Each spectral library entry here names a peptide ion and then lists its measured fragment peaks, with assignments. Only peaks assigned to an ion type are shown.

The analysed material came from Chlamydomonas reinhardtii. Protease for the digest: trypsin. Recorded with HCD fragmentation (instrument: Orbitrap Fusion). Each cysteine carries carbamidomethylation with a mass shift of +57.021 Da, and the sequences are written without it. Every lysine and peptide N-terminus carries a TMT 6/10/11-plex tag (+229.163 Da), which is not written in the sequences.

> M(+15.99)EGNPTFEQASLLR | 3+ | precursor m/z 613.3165
120.081[32] <immonium F>
171.113[15] <int. PT-CO>
175.119[21] <y1>
181.097[11] <int. PT-H2O>
199.108[4] <int. PT>
230.171[18] <tag ion>
277.117[5] <int. FE>
288.203[7] <y2>
401.287[4] <y3>
442.252[4] <b2-CH4SO>
488.319[21] <y4>
499.275[5] <b3-CH4SO>
506.249[7] <b2>
559.360[28] <y5>
563.270[8] <b3>
649.319[5] <a4>
670.394[11] <y6-NH3>
677.314[100] <b4>
687.416[35] <y6>
798.448[10] <y7-H2O>
816.459[45] <y7>
857.410[14] <b6-H2O>
875.416[15] <b6>
946.502[5] <y8-NH3>
963.527[74] <y8>
1064.576[9] <y9>
Certainty: 99%

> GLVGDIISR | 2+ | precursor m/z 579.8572
158.093[10] <y1-NH3>
175.119[30] <y1>
230.170[38] <tag ion>
245.126[15] <y2-NH3>
400.277[14] <b2>
488.319[66] <y4>
499.343[11] <b3>
570.851[19] <prec-H2O^2+>
660.365[10] <y6>
671.394[100] <b5>
759.443[15] <y7>
784.478[49] <b6>
872.525[7] <y8>
897.564[17] <b7>
984.587[12] <b8>
Certainty: 99%

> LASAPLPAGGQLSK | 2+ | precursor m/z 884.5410
169.098[2] <int. AP>
230.171[35] <tag ion>
315.260[13] <a1>
343.255[29] <b1>
376.276[15] <y1>
386.298[4] <a2>
411.199[3] <int. PAGGQ>
414.292[31] <b2>
463.309[20] <y2>
473.330[6] <a3>
483.315[4] <b3-H2O>
493.797[15] <y8^2+>
501.324[49] <b3>
524.283[3] <int. PAGGQL>
544.367[20] <a4>
554.351[14] <b4-H2O>
572.362[83] <b4>
576.394[12] <y3>
598.863[5] <y10^2+>
634.388[2] <y11^2+>
669.416[11] <b5>
704.452[4] <y4>
754.504[15] <a6>
761.474[8] <y5>
782.500[53] <b6>
818.496[21] <y6>
875.536[17] <prec-H2O^2+>
889.533[6] <y7>
922.599[2] <a8>
950.591[7] <b8>
968.577[3] <y8-H2O>
969.566[3] <y8-NH3>
986.586[100] <y8>
1007.608[3] <b9>
1064.635[2] <b10>
1099.669[7] <y9>
1178.719[2] <y10-H2O>
1192.693[5] <b11>
1196.723[73] <y10>
1267.763[10] <y11>
1354.794[6] <y12>
Certainty: 99%

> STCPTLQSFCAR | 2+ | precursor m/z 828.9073
120.080[11] <immonium F>
133.042[7] <immonium C(cam)>
158.091[8] <y1-NH3>
175.119[35] <y1>
229.128[7] <y2-NH3>
230.170[58] <tag ion>
246.155[6] <y2>
289.205[12] <a1>
317.202[33] <b1>
389.159[19] <y3-NH3>
390.253[10] <a2>
418.250[21] <b2>
550.284[33] <a3>
553.261[7] <y4>
578.280[58] <b3>
640.284[19] <y5>
758.380[10] <b5-H2O>
768.349[19] <y6>
776.382[33] <b5>
819.900[46] <prec-H2O^2+>
861.470[17] <a6>
881.418[17] <y7>
889.465[35] <b6>
982.488[13] <y8>
989.532[7] <a7>
1017.530[37] <b7>
1062.511[10] <y9-NH3>
1079.530[100] <y9>
1104.559[17] <b8>
1239.565[43] <y10>
1251.630[9] <b9>
1340.610[39] <y11>
1411.667[11] <b10>
1482.680[10] <b11>
Certainty: 99%